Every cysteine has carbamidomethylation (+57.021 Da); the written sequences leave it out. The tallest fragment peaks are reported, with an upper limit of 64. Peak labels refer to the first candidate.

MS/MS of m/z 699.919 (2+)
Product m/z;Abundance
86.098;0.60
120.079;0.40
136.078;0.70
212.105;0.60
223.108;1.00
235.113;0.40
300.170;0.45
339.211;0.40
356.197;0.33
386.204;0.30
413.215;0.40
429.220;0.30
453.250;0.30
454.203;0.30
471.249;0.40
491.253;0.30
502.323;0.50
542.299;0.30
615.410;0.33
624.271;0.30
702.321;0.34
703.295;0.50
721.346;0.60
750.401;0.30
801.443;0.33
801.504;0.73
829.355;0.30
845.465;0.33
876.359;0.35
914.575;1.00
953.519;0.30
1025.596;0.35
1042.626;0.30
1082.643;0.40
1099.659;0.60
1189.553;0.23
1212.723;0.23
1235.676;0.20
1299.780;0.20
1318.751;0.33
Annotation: 86.098 = immonium L/I; 386.204 = internal SLGQ; 502.323 = y4; 542.299 = internal LWLE; 615.410 = y5; 914.575 = y7; 1025.596 = y8-NH3; 1042.626 = y8; 1082.643 = y9-NH3; 1099.659 = y9; 1212.723 = y10; 1299.780 = y11
Hits:
1. VSLGQLWLELLK	99%
PTMs: none
Formula: C67H111N15O17
Theoretical neutral mass: 1397.8282 Da
Matched intensity: 31%
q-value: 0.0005
Protein's organism: Homo sapiens

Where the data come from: The sample was taken from Homo sapiens. Recorded for this sample: material: induced pluripotent stem cells; strain: 32R1-P32. Proteolysis was carried out with trypsin. Recorded on TripleTOF 5600.